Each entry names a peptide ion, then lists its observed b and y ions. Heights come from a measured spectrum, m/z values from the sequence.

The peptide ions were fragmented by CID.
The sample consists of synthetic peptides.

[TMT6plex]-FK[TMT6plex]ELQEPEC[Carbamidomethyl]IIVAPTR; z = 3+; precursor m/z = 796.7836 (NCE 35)
367.7519:0.020 b2++
373.2194:0.070 y3
377.2386:0.020 b1
432.2732:0.220 b3++
444.2565:0.140 y4
488.8152:0.170 b4++
543.3250:0.170 y5
552.8445:0.390 b5++
578.3132:0.060 y10++
617.3658:1.000 b6++
656.4090:0.250 y6
665.8922:0.080 b7++
706.8638:0.010 y12++
730.4135:0.160 b8++
763.4058:0.010 y13++
769.4930:0.110 y7
810.4288:0.150 b9++
863.5391:0.030 b3
866.9708:0.190 b10++
923.5129:0.310 b11++
929.5237:0.160 y8
973.0471:0.180 b12++
976.6232:0.050 b4
1006.5560:0.070 y15++
1008.5656:0.090 b13++
1058.5663:0.050 y9
1104.6818:0.070 b5
1107.6158:0.080 b15++
1155.6190:0.540 y10
1233.7244:0.170 b6
1284.6616:0.100 y11
1412.7202:0.040 y12
1525.8043:0.030 y13
1654.8469:0.010 y14

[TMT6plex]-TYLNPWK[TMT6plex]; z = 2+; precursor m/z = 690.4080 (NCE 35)
331.2179:0.140 b1
376.2757:0.230 y1
494.2812:0.270 b2
562.3550:0.100 y2
607.3653:0.430 b3
659.4078:1.000 y3
721.4082:0.770 b4
773.4507:0.470 y4
818.4610:0.040 b5
886.5348:0.210 y5
1004.5403:0.110 b6
1049.5981:0.220 y6

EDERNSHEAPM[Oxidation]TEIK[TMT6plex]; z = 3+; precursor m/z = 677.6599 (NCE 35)
245.0768:0.060 b2
376.2757:0.330 y1
433.7464:0.030 y5++
434.6808:0.310 b7++
482.2728:1.000 y6++
489.3598:0.350 y2
499.2021:0.230 b8++
517.7913:0.150 y7++
530.2205:0.020 b4
534.7207:0.370 b9++
582.3126:0.020 y8++
583.2471:0.050 b10++
618.4024:0.220 y3
644.2634:0.080 b5
650.8420:0.280 y9++
656.7648:0.660 b11++
707.2886:0.040 b12++
719.4501:0.360 y4
731.2955:0.040 b6
751.3795:0.020 y11++
771.8099:0.180 b13++
828.3519:0.110 b14++
829.4301:0.030 y12++
866.4855:0.060 y5
868.3544:0.120 b7
963.5382:0.200 y6
997.3970:0.140 b8
1034.5753:0.060 y7
1068.4341:0.490 b9
1163.6179:0.010 y8

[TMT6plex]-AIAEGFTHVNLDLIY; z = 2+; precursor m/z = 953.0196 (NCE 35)
528.7874:0.080 b8++
578.3217:0.070 b9++
614.3711:0.030 b4
635.3431:0.160 b10++
671.3926:0.010 b5
691.8851:0.180 b11++
749.3986:1.000 b12++
805.9406:0.610 b13++
818.4610:0.040 b6
862.4827:0.560 b14++
919.5087:0.060 b7
1056.5675:0.050 b8
1155.6360:0.080 b9
1269.6790:0.010 b10

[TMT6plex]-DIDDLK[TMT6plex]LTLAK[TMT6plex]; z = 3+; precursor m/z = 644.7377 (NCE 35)
345.1971:0.080 b1
376.2757:0.110 y1
447.3128:0.140 y2
458.2812:0.050 b2
560.3969:0.120 y3
566.3969:0.120 y6++
573.3082:0.310 b3
579.8422:0.310 b6++
622.9390:1.000 y7++
636.3842:0.120 b7++
661.4446:0.170 y4
680.4524:0.490 y8++
686.9080:0.180 b8++
688.3351:0.640 b4
737.9659:0.080 y9++
743.4501:0.080 b9++
774.5287:0.140 y5
778.9686:0.130 b10++
794.5079:0.110 y10++
801.4192:0.040 b5
1131.7865:0.010 y6

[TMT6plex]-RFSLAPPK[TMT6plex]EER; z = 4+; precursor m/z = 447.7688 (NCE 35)
175.1190:0.050 y1
304.1616:0.250 y2
310.6895:0.010 b3++
328.8607:0.030 y6+++
367.2315:0.020 b4++
402.7501:0.070 b5++
451.2765:0.010 b6++
452.6236:0.020 b8+++
492.7874:0.090 y6++
495.6378:1.000 b9+++
528.3060:0.050 y7++
533.3397:0.010 b2
538.6520:0.310 b10+++
584.8480:0.020 y8++
628.3640:0.010 y9++
804.4929:0.020 b5

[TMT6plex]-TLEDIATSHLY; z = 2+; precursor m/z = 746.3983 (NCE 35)
295.1652:0.010 y2
432.2242:0.050 y3
519.2562:0.040 y4
573.3445:0.020 b3
581.2930:0.030 y10++
599.3193:0.840 b9++
620.3038:0.030 y5
655.8613:1.000 b10++
688.3715:0.200 b4
691.3409:0.030 y6
801.4556:0.090 b5
804.4250:0.070 y7
872.4927:0.120 b6
919.4520:0.010 y8
973.5403:0.140 b7
1060.5724:0.210 b8
1197.6312:0.020 b9

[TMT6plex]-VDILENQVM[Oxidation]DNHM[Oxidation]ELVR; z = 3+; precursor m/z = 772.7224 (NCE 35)
387.2714:0.333 y3
444.2656:0.500 b2
457.7293:0.333 y7++
516.3140:0.333 y4
557.3496:0.667 b3
588.7604:0.333 y9++
638.2947:0.333 y10++
663.3494:0.333 y5
670.4337:1.000 b4
702.3239:0.167 y11++
759.3454:0.333 y12++
799.4763:1.000 b5
800.4083:0.500 y6
823.8667:0.167 y13++
827.4088:0.333 b12++
880.4088:0.167 y14++
900.9265:0.167 b13++
913.5192:0.333 b6
914.4512:0.500 y7
936.9507:0.333 y15++
965.4478:0.500 b14++
994.4642:0.333 y16++
1021.9899:0.333 b15++
1029.4781:0.333 y8
1041.5778:0.667 b7
1071.5240:0.667 b16++
1140.6462:0.333 b8
1176.5135:0.333 y9

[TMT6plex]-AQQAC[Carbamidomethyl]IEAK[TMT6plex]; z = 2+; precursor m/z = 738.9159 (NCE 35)
301.2073:0.310 b1
345.2234:0.048 y4++
376.2757:0.476 y1
425.2387:0.024 y5++
429.2659:0.428 b2
447.3128:0.917 y2
460.7573:0.024 y6++
524.7866:0.179 y7++
557.3245:0.810 b3
576.3555:0.714 y3
588.8159:0.048 y8++
628.3616:0.583 b4
689.4395:0.762 y4
788.3922:0.357 b5
849.4702:0.512 y5
901.4763:0.381 b6
920.5073:0.560 y6
1030.5189:1.000 b7
1048.5658:0.345 y7
1101.5560:0.512 b8
1176.6244:0.333 y8

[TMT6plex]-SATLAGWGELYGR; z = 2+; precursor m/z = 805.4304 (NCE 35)
232.1404:0.020 y2
317.2022:0.270 b1
388.2393:0.310 b2
395.2037:0.100 y3
489.2870:0.620 b3
504.7485:0.080 y9++
508.2878:0.700 y4
561.2905:0.020 y10++
602.3711:0.710 b4
637.3304:0.060 y5
647.3329:0.020 y12++
673.4082:0.880 b5
694.3519:0.410 y6
730.4297:0.570 b6
880.4312:0.240 y7
916.5090:0.340 b7
937.4526:0.960 y8
973.5305:0.160 b8
1008.4897:1.000 y9
1102.5730:0.830 b9
1121.5739:0.460 y10
1215.6571:0.420 b10
1222.6215:0.500 y11
1293.6586:0.380 y12
1378.7205:0.120 b11
1435.7419:0.300 b12

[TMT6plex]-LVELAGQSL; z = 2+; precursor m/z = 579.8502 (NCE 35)
219.1339:0.389 y2
347.1925:0.028 y3
404.2140:0.167 y4
442.3227:0.083 b2
475.2511:0.167 y5
588.3351:0.083 y6
684.4493:0.361 b4
717.3777:0.056 y7
755.4865:0.722 b5
812.5079:0.139 b6
940.5665:1.000 b7

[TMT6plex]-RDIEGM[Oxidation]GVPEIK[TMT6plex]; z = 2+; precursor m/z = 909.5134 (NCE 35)
376.2757:0.260 y1
386.2713:0.090 b1
474.2445:0.010 b6++
489.3598:0.300 y2
501.2982:0.180 b2
502.7552:0.040 b7++
600.8159:0.020 b9++
602.8259:0.010 y9++
614.3823:0.040 b3
618.4024:0.020 y3
659.3679:0.010 y10++
665.3372:0.050 b10++
715.4551:1.000 y4
716.8814:0.160 y11++
721.8792:0.030 b11++
743.4249:0.620 b4
800.4464:0.090 b5
814.5236:0.060 y5
871.5450:0.140 y6
947.4818:0.050 b6
1004.5032:0.050 b7
1018.5804:0.050 y7
1075.6019:0.500 y8
1103.5717:0.530 b8
1200.6244:0.030 b9
1204.6445:0.040 y9
1317.7285:0.170 y10
1329.6670:0.250 b10
1432.7555:0.110 y11
1442.7511:0.170 b11

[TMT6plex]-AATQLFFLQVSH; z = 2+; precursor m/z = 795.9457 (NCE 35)
243.1088:0.170 y2
301.2073:0.060 b1
342.1772:0.150 y3
372.2444:0.050 b2
470.2358:0.080 y4
473.2921:0.060 b3
583.3198:0.200 y5
601.3507:0.270 b4
714.4348:0.770 b5
730.3882:0.210 y6
861.5032:1.000 b6
877.4567:0.130 y7
990.5407:0.060 y8
1008.5716:0.850 b7
1118.5994:0.020 y9
1121.6556:0.710 b8
1219.6470:0.040 y10
1249.7142:0.720 b9
1290.6841:0.040 y11
1348.7826:0.860 b10
1435.8147:0.600 b11